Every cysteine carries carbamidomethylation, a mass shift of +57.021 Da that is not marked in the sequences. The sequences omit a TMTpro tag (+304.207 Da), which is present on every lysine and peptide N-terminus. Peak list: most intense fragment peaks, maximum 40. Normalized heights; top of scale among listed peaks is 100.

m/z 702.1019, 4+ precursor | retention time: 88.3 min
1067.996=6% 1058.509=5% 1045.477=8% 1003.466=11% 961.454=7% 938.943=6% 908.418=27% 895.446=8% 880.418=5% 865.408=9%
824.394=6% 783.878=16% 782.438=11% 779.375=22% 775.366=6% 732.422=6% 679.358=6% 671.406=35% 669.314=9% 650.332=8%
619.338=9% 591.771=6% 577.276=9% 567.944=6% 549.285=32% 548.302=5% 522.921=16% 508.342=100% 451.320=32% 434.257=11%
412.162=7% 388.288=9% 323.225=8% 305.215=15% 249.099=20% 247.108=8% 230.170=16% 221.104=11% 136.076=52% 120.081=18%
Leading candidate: EDTEEHHLRDYFEQYGK via the M+1 peak, probability 65%; else EDTEEHHLRDYFEEYGK, probability 25%
The evidence is split between these peptides.
Neutral mass: 2804.378 Da (M+1 peak)
What each peak is for the leading candidate: y1 (451.320), y2 (508.342), y3 (671.406), b1 (434.257), b2 (549.285), b3 (650.332), b4 (779.375), b5 (908.418), b6 (1045.477), b7 2+ (591.771), b10 2+ (783.878), b10 3+ (522.921), b11 2+ (865.408), b11 3+ (577.276), b12 2+ (938.943), b13 2+ (1003.466), b13 3+ (669.314), y4-NH3 (782.438), b10-NH3 2+ (775.366), a5 (880.418), imm(F) (120.081), imm(Y) (136.076), intact tag (305.215)

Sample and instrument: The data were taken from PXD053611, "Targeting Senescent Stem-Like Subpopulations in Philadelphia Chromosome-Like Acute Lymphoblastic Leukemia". This one is from Mus musculus. Sample conditions: run type: fraction series; material: leukemia cells from xenograft; health: CRLF2-rearranged Ph-like B-cell acute lymphoblastic leukemia; treatment: ruxolitinib in vivo; extract: TiO2 phosphopeptide enrichment; mixed channels: ruxolitinib 0, 3, 7, 28, 56 days in two xenograft models; fraction: 10. The digestion used trypsin. Setup: Q Exactive HF, HCD.